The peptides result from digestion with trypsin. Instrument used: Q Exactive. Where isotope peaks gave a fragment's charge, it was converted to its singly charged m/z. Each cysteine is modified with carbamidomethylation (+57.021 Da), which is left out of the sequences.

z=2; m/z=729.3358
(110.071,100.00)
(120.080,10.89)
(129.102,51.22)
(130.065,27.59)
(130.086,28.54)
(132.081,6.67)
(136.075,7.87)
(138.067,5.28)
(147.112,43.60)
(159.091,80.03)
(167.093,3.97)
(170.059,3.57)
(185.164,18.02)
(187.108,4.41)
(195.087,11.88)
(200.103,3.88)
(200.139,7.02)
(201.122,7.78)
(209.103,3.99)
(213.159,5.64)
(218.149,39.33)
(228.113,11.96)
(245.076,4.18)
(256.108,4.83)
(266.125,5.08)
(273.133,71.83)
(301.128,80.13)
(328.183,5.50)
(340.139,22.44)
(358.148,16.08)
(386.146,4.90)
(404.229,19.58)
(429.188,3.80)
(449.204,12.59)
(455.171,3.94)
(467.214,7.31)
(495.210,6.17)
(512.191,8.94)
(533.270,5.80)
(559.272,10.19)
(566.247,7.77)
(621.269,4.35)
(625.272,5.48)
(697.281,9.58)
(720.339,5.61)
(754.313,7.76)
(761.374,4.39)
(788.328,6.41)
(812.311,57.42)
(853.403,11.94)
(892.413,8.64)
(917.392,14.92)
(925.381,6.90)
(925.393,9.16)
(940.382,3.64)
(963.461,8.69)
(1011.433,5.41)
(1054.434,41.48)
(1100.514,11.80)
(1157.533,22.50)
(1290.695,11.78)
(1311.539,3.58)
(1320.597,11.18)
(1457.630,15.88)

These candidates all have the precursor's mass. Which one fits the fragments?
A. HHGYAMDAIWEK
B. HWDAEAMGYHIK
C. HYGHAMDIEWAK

C

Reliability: 99%
Annotation: 110.071 is immonium H, 129.102 is y1-H2O, 130.086 is y1-NH3, 136.075 is immonium Y, 147.112 is y1, 159.091 is immonium W, 167.093 is internal-GH-CO, 195.087 is internal-GH, 200.139 is y2-H2O, 201.122 is y2-NH3, 209.103 is internal-HA, 218.149 is y2, 266.125 is internal-GHA, 273.133 is a2, 301.128 is b2, 340.139 is b3-H2O, 358.148 is b3, 404.229 is y3, 429.188 is internal-YGHA, 455.171 is internal-HAMD, 467.214 is a4, 495.210 is b4, 533.270 is y4, 566.247 is b5, 697.281 is b6, 761.374 is y6, 812.311 is b7, 892.413 is y7, 925.393 is b8, 963.461 is y8, 1054.434 is b9, 1100.514 is y9, 1157.533 is y10, 1311.539 is b11, 1320.597 is y11